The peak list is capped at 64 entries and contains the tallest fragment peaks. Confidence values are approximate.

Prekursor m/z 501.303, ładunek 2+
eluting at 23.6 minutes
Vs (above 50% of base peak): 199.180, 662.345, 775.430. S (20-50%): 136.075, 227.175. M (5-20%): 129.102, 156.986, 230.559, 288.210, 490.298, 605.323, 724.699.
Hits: {"LLLGDTTLR": "99%"}
Matched intensity: 80%; Taxon: Eubacterium maltosivorans; Residues whose order the peaks leave open: T6-R9
Annotation: 199.180 a2 | 227.175 b2 | 490.298 y4 | 605.323 y5 | 662.345 y6 | 775.430 y7

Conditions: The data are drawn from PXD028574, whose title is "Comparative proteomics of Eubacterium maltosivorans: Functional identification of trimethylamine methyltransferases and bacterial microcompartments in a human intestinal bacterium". Organism(s): Eubacterium maltosivorans. Experimental condition: material: cells; medium: basal medium with 2.5 g/L peptone and 2.5 g/L yeast extract; time: late exponential phase. The sample was digested using trypsin. Setup: Orbitrap Exploris 480, HCD.